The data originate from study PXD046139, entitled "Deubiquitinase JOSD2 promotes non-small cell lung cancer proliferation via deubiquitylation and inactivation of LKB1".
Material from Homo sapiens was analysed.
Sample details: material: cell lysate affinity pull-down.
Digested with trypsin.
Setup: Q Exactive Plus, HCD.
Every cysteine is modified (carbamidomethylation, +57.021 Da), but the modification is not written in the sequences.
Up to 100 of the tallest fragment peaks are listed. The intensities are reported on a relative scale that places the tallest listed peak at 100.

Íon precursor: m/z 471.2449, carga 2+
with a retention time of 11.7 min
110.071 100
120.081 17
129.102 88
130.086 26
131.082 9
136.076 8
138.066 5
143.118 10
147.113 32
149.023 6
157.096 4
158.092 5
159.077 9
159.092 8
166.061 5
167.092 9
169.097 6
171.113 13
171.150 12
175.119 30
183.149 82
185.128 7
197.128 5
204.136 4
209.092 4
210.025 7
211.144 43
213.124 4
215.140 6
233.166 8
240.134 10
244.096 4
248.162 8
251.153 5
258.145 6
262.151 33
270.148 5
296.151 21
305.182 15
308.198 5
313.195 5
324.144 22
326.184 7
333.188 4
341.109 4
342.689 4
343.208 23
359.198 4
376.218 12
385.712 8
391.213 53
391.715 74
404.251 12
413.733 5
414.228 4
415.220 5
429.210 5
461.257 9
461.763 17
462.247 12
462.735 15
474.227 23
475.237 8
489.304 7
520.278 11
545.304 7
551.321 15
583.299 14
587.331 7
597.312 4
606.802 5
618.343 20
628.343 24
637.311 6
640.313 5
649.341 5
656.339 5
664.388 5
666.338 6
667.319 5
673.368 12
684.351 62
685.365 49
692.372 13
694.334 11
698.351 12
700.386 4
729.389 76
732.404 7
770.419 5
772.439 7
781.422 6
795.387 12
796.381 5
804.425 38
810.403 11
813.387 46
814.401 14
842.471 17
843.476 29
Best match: HWELAGTK (firm, 99%)
Modifications: none
Chemical formula: C43H64N12O12
Theoretical neutral mass: 940.4767 Da
Precursor mass error: -1.5 ppm
Bonds covered: 7 of 7
Source protein: Pre-mRNA-splicing factor ATP-dependent RNA helicase PRP16 (DHX38, Q92620)
Location: 467-474
Organism: Homo sapiens
Order not shown by the fragments: none
Identified fragments: 110.07 -> immonium H, 129.10 -> y1-H2O, 130.09 -> y1-NH3, 147.11 -> y1, 159.09 -> immonium W, 248.16 -> y2, 296.15 -> a2, 305.18 -> y3, 324.14 -> b2, 359.20 -> y4-NH3, 376.22 -> y4, 429.21 -> internal WEL, 462.25 -> parent-H2O²⁺, 462.74 -> parent-NH3²⁺, 489.30 -> y5, 618.34 -> y6, 637.31 -> b5, 666.34 -> a6, 694.33 -> b6, 795.39 -> b7, 804.43 -> y7